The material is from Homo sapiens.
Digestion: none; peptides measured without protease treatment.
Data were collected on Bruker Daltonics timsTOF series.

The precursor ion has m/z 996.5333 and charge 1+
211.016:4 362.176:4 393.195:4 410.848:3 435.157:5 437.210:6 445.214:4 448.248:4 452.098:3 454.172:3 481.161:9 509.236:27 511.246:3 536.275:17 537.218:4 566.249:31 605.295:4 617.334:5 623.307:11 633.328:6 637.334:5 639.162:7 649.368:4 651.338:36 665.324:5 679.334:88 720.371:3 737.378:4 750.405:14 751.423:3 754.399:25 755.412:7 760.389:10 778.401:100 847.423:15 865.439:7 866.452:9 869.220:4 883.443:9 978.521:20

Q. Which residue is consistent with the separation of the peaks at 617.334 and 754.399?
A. Gap of 137.065 observed, consistent with residue mass 137.059 for histidine (H).

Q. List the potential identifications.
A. LEHEGLVSL 0.99

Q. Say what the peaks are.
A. 437.210 -> int. HEGL | 509.236 -> b4+ | 566.249 -> b5+ | 617.334 -> y6+ | 651.338 -> a6+ | 679.334 -> b6+ | 750.405 -> a7+ | 754.399 -> y7+ | 755.412 -> y7+ iso1 | 760.389 -> b7-H2O+ | 778.401 -> b7+ | 847.423 -> b8-H2O+ | 865.439 -> b8+ | 883.443 -> y8+ | 978.521 -> prec-H2O+

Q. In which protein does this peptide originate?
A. Protein mono-ADP-ribosyltransferase PARP10 (PARP10, Q53GL7), residues 357 to 365.

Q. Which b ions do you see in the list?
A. b4, b5, b6, b7 and b8.

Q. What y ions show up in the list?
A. y6, y7 and y8.